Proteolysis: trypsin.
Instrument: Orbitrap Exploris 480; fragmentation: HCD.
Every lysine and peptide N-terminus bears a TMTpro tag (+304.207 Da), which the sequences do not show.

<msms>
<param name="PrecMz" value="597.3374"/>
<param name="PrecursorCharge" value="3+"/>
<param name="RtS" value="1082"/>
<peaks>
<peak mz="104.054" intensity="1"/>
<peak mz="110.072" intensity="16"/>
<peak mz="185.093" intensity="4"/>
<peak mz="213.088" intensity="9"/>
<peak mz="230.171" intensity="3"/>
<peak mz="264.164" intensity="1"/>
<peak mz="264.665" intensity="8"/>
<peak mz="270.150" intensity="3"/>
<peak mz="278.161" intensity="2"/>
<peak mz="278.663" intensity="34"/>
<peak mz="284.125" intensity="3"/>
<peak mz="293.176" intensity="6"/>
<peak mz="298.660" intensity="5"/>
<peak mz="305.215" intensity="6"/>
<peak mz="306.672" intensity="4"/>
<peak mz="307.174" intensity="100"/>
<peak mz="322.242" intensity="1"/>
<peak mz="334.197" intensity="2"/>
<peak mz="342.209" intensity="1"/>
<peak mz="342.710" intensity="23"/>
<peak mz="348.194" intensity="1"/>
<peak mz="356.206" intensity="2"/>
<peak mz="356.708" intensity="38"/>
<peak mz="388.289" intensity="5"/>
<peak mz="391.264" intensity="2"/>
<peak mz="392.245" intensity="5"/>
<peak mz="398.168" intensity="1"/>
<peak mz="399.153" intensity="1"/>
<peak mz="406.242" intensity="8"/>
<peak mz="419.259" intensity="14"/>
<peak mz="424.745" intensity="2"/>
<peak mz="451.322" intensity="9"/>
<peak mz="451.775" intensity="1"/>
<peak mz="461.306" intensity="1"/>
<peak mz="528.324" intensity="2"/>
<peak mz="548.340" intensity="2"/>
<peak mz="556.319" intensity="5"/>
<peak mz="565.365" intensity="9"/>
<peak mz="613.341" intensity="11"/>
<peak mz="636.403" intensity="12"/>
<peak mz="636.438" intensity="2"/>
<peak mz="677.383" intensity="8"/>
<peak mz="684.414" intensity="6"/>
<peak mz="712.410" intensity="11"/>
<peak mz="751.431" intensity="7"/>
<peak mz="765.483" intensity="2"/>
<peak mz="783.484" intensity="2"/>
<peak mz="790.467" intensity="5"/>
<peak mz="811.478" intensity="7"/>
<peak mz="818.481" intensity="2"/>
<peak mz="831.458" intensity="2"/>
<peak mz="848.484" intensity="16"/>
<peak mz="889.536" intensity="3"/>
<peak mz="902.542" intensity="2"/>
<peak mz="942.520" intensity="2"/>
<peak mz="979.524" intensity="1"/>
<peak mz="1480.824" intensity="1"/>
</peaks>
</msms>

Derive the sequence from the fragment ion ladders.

A precursor at m/z 597.3374 with charge 3+ means a neutral mass of 1788.990 Da.

y ladder, starting at 19.018 for water plus a proton, read from the C-terminus:
y1 451.322: +432.304 = K(+304.21)
y2 565.365: +114.043 = N
y3 636.403: +71.038 = A
y4 751.431: +115.028 = D
y5 848.484: +97.053 = P
y6 979.524: +131.040 = M
From the end of the y ladder to the whole peptide (MH+): 810.47 = residues not identified by this step

b fragments, read from the N-terminus, starting with one proton (1.007):
b1 419.259: +418.252 = N with the terminal +304.21
b2 556.319: +137.060 = H
b3 613.341: +57.022 = G
b4 712.410: +99.069 = V
b5 811.478: +99.068 = V
b6 942.520: +131.042 = M

The match is the peptide NHGVVMPDANK. Its calculated mass is 1788.980 Da.

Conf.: almost certain
Assigned peaks: Imm-M (104.05), Imm-H (110.07), internal PD-CO (185.09), internal PD (213.09), b2-NH3++ (270.15), b2++ (278.66), internal PDA (284.13), b3-NH3++ (298.66), tag ion (305.22), b3++ (307.17), b4-NH3++ (348.19), b4++ (356.71), a1+ (391.26), internal PDAN (398.17), b5++ (406.24), b1+ (419.26), y5++ (424.75), y1+ (451.32), a2+ (528.32), y2-NH3+ (548.34), b2+ (556.32), y2+ (565.37), b3+ (613.34), y3+ (636.40), a4+ (684.41), b4+ (712.41), y4+ (751.43), a5+ (783.48), b5+ (811.48), y5-NH3+ (831.46), y5+ (848.48), b6+ (942.52), y6+ (979.52)